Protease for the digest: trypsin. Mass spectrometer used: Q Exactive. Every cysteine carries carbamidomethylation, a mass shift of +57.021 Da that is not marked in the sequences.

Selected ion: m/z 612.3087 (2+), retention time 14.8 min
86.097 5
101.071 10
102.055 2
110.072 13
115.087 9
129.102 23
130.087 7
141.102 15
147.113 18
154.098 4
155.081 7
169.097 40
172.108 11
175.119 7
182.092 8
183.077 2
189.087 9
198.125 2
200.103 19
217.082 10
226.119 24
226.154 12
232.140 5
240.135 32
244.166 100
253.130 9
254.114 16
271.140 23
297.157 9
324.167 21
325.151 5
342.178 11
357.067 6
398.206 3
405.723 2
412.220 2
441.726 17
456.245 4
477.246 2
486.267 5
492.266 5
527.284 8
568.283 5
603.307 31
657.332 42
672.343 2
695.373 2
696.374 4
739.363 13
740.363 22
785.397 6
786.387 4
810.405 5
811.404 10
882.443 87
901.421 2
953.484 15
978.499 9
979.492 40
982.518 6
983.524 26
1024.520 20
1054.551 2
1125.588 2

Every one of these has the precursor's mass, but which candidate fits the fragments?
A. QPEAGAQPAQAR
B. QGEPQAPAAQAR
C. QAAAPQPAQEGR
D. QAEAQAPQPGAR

The peptide is QAAAPQPAQEGR (C).

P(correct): 0.99
Assigned peaks: y1 = 175.12; y2 = 232.14; y6 = 657.33; y7 = 785.40; y8 = 882.44; y8++ = 441.73; y9 = 953.48; y9++ = 477.25; y10 = 1024.52; b2 = 200.10; b3 = 271.14; b4 = 342.18; b2-H2O = 182.09; b2-NH3 = 183.08; b3-H2O = 253.13; b3-NH3 = 254.11; b4-H2O = 324.17; b4-NH3 = 325.15; a1 = 101.07; a2 = 172.11; precursor-H2O++ = 603.31; AP-CO internal = 141.10; AP internal = 169.10; PQ-CO internal = 198.13; PQ internal = 226.12; AAP internal = 240.14; APQ internal = 297.16; Imm-E = 102.06